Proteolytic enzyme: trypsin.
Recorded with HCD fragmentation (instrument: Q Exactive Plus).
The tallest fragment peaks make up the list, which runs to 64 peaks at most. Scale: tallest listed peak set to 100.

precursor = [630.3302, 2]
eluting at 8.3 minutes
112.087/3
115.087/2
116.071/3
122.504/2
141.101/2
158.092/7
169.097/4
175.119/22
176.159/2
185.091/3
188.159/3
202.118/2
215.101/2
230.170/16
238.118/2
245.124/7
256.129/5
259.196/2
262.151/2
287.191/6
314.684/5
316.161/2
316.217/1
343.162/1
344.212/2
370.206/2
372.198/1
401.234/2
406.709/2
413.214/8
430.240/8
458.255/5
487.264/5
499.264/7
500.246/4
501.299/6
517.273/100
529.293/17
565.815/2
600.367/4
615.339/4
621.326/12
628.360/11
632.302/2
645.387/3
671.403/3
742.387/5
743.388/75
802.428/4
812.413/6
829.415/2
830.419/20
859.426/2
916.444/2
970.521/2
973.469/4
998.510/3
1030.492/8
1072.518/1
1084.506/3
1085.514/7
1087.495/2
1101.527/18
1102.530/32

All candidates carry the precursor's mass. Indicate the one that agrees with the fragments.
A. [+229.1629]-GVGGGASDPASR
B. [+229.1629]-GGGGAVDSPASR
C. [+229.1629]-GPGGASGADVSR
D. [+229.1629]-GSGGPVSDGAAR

Candidate B. How many b and y ions match? 9 for A, 17 for B, 5 for C and 4 for D.

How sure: high
Peak identities: 112.087 R-NH3 immonium, 141.101 int(PA-CO), 158.092 y1-NH3+, 169.097 int(PA), 175.119 y1+, 185.091 int(SP), 215.101 int(VD), 230.170 whole tag, 238.118 int(SPA-H2O), 245.124 y2-NH3+, 256.129 int(SPA), 259.196 a1+, 262.151 y2+, 287.191 b1+, 316.161 y3-NH3+, 316.217 a2+, 343.162 int(GAVD), 344.212 b2+, 401.234 b3+, 413.214 y4-NH3+, 430.240 y4+, 458.255 b4+, 499.264 y5-H2O+, 500.246 y5-NH3+, 501.299 a5+, 517.273 y5+, 529.293 b5+, 600.367 a6+, 621.326 precursor-H2O++, 628.360 b6+, 632.302 y6+, 743.388 b7+, 802.428 a8+, 812.413 b8-H2O+, 830.419 b8+, 859.426 y9+, 916.444 y10+, 970.521 a10+, 973.469 y11+, 998.510 b10+